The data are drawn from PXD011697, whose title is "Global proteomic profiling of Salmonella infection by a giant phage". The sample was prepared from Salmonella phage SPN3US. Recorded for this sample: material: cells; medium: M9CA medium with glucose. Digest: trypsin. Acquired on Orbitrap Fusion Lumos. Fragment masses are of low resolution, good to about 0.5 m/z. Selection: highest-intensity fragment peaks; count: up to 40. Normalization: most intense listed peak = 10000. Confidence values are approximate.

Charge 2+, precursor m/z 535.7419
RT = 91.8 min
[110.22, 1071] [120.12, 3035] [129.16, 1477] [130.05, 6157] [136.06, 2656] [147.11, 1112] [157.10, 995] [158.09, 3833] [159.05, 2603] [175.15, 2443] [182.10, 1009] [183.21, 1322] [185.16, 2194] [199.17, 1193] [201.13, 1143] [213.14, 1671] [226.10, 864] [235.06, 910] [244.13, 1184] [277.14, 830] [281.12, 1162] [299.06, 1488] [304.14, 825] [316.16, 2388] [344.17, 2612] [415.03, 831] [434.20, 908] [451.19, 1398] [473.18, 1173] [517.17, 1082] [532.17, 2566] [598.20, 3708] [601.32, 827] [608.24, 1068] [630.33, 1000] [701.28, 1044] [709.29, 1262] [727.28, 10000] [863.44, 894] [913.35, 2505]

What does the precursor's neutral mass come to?
Neutral mass: 1069.469 Da; formula: (m/z − 1.00728) × 2.

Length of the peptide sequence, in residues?
7 amino acid residues.

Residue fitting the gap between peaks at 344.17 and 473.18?
The gap comes to 129.01. The residue that fits is glutamate (E), residue mass 129.04.

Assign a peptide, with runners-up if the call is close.
[Delta:H(2)C(2)]-MWEFFER
Chance of being right: 0.90
Could also be: none

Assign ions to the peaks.
| m/z | ion |
|---|---|
| 727.28 | y5 |
| 130.05 | a1 |
| 158.09 | b1 |
| 598.20 | y4 |
| 120.12 | imm F |
| 344.17 | b2 |
| 159.05 | imm W |
| 913.35 | y6 |
| 175.15 | y1 |
| 316.16 | a2 |
| 451.19 | y3 |
| 709.29 | y5-H2O |
| 473.18 | b3 |
| 157.10 | y1-H2O |
| 434.20 | y3-NH3 |
| 304.14 | y2 |